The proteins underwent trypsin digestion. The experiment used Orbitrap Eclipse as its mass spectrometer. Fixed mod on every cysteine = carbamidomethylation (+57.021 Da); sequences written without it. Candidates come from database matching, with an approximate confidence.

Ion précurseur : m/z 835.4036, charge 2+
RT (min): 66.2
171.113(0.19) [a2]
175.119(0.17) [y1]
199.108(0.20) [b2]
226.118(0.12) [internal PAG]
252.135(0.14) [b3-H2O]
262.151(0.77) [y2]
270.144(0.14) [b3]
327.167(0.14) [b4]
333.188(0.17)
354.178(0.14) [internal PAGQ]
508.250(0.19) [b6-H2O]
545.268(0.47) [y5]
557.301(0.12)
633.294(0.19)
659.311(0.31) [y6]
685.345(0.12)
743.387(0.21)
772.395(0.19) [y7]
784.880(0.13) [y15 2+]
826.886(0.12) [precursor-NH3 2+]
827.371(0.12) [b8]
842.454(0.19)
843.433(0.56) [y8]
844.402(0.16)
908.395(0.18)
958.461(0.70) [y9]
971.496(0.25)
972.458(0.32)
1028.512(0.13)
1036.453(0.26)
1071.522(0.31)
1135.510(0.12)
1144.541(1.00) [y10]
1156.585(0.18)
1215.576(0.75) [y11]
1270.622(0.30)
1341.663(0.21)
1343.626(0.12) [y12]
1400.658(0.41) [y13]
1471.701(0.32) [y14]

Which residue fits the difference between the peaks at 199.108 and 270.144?
A difference of 71.036 is observed; it matches alanine (A), residue mass 71.037.

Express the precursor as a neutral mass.
1668.793 Da, found by subtracting 1.00728 from the m/z and multiplying the difference by 2.

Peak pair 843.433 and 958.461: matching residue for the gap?
Difference 115.028, in line with aspartate (D) (residue mass 115.027).

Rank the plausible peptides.
TPAGQAWDALNPADSR - 99%
Likely interfering peptide: SRVDVWVEGAGNVVQQM(+15.99)GQDASR [z=3] - y3 at 333.188, b5 at 557.301, y6 at 633.294, b6 at 743.387, b7 at 842.454, y8 at 908.395, b8 at 971.496, b9 at 1028.512, y9 at 1036.453, y10 at 1135.510, b12 at 1270.622